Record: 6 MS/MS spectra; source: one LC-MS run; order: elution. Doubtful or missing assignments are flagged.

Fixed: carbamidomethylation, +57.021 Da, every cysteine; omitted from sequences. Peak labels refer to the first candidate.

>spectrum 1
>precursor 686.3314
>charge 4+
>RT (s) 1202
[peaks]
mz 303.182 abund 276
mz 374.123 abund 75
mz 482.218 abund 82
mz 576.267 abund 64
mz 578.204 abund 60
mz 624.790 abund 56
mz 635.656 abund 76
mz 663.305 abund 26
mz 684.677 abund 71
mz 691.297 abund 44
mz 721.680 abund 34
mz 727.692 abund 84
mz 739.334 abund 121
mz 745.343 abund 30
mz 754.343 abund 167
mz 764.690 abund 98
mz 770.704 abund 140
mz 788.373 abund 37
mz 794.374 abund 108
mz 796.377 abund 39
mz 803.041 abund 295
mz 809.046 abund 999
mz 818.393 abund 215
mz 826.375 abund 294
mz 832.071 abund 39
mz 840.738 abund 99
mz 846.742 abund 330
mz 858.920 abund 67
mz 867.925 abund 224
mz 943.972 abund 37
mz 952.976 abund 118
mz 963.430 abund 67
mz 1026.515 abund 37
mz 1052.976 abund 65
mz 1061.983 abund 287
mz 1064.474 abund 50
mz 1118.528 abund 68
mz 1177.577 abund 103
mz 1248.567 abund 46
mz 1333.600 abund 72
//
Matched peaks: no assignments
Peptide candidates: no confident match

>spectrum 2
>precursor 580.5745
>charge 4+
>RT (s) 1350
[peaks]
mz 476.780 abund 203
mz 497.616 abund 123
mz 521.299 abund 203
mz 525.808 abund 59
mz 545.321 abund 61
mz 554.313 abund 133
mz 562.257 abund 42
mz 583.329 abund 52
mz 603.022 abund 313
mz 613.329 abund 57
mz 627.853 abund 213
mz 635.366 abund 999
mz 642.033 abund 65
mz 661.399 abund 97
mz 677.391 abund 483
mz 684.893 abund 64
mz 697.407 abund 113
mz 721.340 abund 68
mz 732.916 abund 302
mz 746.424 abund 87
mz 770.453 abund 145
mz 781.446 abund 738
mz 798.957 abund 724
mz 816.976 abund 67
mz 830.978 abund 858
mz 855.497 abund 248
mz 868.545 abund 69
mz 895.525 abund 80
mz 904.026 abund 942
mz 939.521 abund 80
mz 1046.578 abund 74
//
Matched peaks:
ion	m/z
y9	939.521
y12^2+	661.399
y14^2+	770.453
y15^2+	798.957
y16^2+	855.497
y17^2+	904.026
y17^3+	603.022
y18^3+	635.366
y17-NH3^2+	895.525
Peptide candidates:
* NSVDPPIGFALIRPPGHHAVPK	90%
Order not shown by the fragments: N1-D4, F9-A10, L11-R13, P14-K22

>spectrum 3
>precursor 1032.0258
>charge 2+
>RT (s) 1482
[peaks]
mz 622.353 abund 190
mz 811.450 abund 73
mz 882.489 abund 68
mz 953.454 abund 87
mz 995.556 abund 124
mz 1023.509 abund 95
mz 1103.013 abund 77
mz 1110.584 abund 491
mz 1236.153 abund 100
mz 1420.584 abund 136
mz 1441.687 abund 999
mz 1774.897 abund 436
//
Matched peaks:
ion	m/z
y6	622.353
y9	953.454
b7	811.450
b9	995.556
b10	1110.584
b13	1441.687
precursor-NH3^2+	1023.509
Peptide candidates:
* LRADLQNAIDSEDYGLAAK	90%
Order not shown by the fragments: L1-N7, A8-I9, S11-D13, Y14-K19

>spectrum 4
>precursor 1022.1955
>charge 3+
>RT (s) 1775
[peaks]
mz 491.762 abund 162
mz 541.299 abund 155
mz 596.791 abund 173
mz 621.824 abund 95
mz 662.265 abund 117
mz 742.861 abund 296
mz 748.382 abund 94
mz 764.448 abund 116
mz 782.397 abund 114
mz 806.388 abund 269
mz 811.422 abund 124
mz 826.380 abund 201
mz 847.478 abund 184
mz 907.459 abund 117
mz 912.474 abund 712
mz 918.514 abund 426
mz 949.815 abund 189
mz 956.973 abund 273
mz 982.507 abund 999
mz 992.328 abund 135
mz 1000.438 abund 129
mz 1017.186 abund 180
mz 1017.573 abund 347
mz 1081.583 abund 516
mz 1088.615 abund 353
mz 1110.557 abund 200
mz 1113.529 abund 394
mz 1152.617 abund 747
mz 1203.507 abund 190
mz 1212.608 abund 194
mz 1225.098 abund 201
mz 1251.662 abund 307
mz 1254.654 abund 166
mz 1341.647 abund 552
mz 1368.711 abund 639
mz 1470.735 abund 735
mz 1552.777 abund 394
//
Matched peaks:
ion	m/z
y6	764.448
y8	982.507
y8^2+	491.762
y9	1081.583
y9^2+	541.299
y13^2+	748.382
y14	1552.777
y25^3+	912.474
b7	782.397
b10	1152.617
b17^2+	907.459
b18^2+	956.973
y7-CH4SO	847.478
y8-CH4SO	918.514
y10-CH4SO	1088.615
Peptide candidates:
* SLEPQNLKELTSTAGEDVAVAM[+15.9949]NTFVKR	90%
Order not shown by the fragments: S1-E3, P4-L7, K8-L10, T11-A14, E16-D17, A21-M22, N23-R28

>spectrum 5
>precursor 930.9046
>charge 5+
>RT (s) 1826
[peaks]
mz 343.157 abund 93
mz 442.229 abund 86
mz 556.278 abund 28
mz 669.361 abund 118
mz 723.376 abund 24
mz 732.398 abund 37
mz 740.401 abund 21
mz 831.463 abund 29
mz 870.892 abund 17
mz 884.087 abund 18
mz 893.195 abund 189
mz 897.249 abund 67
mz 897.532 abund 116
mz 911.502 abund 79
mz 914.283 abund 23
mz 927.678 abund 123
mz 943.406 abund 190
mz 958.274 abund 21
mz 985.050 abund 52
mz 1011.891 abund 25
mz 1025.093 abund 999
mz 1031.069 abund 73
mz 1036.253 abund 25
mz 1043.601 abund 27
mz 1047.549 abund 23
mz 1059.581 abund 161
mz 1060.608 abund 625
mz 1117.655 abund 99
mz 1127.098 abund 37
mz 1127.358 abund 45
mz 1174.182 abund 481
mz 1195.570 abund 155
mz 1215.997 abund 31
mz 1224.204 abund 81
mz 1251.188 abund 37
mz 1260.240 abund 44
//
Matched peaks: no assignments
Peptide candidates: no reliable match

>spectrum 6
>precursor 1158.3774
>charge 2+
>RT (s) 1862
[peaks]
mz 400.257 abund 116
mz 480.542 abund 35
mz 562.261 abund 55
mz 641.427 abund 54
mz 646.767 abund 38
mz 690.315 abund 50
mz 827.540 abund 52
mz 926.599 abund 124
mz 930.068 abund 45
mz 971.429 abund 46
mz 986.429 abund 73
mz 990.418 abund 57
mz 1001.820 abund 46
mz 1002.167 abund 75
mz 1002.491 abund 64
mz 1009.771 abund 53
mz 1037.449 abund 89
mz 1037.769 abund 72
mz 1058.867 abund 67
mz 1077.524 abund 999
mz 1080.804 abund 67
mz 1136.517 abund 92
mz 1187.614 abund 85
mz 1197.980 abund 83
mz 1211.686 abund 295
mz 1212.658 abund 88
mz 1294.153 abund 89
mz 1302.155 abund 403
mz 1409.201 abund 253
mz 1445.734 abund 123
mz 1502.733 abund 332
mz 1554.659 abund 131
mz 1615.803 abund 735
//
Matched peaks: no assignments
Peptide candidates: unknown

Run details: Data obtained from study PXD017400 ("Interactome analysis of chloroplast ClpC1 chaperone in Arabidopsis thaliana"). The sample was obtained from Arabidopsis thaliana. Experimental condition: material: rosette leaf, StrepTactin affinity eluate. Digestion of the proteins employed trypsin. The instrument in this experiment was Q Exactive.